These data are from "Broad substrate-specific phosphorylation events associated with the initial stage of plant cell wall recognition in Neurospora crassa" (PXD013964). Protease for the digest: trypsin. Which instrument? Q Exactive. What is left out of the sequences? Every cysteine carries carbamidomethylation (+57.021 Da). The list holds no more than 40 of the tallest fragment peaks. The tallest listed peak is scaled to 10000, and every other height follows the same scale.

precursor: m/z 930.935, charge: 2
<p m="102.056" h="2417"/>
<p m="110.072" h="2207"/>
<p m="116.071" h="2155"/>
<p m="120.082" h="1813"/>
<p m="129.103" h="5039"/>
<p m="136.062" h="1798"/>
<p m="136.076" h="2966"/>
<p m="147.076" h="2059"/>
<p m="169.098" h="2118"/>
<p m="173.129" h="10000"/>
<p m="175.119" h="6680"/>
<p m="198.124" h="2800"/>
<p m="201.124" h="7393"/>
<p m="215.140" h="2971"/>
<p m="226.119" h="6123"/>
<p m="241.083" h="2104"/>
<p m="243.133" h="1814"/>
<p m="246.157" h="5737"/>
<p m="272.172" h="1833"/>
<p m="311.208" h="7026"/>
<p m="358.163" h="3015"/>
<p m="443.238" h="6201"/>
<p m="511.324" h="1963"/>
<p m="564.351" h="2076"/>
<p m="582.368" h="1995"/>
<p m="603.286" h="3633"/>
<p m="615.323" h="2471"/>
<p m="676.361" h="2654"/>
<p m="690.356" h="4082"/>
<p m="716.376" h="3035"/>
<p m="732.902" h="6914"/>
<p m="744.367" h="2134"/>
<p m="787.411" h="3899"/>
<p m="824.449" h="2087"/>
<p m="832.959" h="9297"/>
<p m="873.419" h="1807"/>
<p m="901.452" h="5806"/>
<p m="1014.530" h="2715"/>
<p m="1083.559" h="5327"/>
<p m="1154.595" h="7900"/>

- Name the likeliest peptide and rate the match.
  TVLS[Phospho]KAS[Phospho]LNALNNEAR
Match confidence: 98%
Alternatives: -

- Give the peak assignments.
  imm E (102.056), a2+ (173.129), y1+ (175.119), b2+ (201.124), y2+ (246.157), b5-H3PO4+ (511.324), b6-H3PO4+ (582.368), y5+ (603.286), y6+ (716.376), y7+ (787.411), y8+ (901.452), y9+ (1014.530), y10-H3PO4+ (1083.559), y11-H3PO4+ (1154.595)

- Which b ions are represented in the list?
  b2.

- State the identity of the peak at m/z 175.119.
  Ion y1+ is the peak at m/z 175.119: the last residue (R), charge 1+.

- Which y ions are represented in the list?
  y1, y2, y5, y6, y7, y8 and y9.

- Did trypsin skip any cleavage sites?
  1, namely after K5.